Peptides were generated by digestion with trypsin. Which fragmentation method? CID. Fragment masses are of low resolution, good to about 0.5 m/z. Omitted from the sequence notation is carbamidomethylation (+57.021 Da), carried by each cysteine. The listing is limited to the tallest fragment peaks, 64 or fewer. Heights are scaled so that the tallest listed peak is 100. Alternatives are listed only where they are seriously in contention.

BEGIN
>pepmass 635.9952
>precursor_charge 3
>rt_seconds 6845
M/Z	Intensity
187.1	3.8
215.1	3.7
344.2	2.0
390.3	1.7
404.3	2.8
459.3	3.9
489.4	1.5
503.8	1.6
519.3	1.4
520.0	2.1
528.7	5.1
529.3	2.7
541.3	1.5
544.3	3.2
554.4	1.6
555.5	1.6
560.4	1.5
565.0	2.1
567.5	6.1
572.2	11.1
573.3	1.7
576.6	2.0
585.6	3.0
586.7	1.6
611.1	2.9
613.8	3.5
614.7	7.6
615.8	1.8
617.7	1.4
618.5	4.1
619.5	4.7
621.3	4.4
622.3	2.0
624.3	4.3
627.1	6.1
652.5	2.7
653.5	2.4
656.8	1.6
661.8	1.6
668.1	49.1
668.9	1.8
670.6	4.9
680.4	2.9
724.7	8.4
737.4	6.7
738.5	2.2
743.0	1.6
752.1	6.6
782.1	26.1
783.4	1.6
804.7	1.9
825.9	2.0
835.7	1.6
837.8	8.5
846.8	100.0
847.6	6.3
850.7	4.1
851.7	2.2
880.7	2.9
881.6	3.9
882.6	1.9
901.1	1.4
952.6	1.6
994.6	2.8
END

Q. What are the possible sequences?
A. DVEDLGGTLRLGLYPCK [99%]

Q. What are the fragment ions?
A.
- y3, 404.3
- y4, 567.5
- y5, 680.4
- y6, 737.4
- y7, 850.7
- y10^2, 611.1
- y12^2, 668.1
- y13^2, 724.7
- y14^2, 782.1
- y15^2, 846.8
- b2, 215.1
- b3, 344.2
- b4, 459.3
- b5, 572.2
- b11^2, 585.6
- b13^2, 670.6
- b14^2, 752.1
- b16^2, 880.7
- y15-H2O^2, 837.8
- b5 iso1, 573.3
- y6 iso1, 738.5
- y7 iso1, 851.7

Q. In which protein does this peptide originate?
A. CTP synthase (pyrG, P13242), residues 423 to 439.